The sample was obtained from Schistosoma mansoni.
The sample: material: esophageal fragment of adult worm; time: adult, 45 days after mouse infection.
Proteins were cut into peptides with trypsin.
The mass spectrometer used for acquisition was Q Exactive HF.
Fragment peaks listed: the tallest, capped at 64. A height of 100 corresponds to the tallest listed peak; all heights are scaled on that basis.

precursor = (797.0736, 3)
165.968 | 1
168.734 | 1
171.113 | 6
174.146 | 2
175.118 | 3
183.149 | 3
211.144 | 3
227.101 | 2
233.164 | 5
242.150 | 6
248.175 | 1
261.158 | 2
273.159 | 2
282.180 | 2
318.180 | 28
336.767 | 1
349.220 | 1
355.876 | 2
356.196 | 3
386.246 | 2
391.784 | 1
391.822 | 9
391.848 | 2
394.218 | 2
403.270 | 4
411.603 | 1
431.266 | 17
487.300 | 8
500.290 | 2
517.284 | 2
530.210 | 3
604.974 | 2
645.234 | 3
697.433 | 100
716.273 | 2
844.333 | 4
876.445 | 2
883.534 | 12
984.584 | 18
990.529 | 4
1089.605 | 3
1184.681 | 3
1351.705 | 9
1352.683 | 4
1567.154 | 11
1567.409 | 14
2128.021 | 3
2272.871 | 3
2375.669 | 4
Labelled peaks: 697.433 y6; 318.180 b3; 984.584 y9; 431.266 b4; 883.534 y8; 487.300 y4; 242.150 int. LQ; 171.113 b2; 233.164 int. FL-CO; 403.270 a4; 175.118 y1; 183.149 int. PL-CO; 530.210 int. PTESD; 211.144 int. PL; 645.234 int. PTESDD; 261.158 int. FL; 282.180 int. PLA; 349.220 y6 2+
Best match: AVFLMPTESDDAQTSVPLALQR
Assignment confidence: good
Modified residues: none
Calculated monoisotopic mass: 2388.1995 Da
Backbone bonds with an ion: 8 of 21
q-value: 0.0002
Protein: Ubiquitin carboxyl-terminal hydrolase 7 (A0A3Q0KIU5)
Position in protein: 275-296
Organism: Schistosoma mansoni
Precursor neutral mass: 2388.199 Da
Residues whose order the peaks leave open: A1-V2, M5-Q13, S15-V16, P17-L18, A19-Q21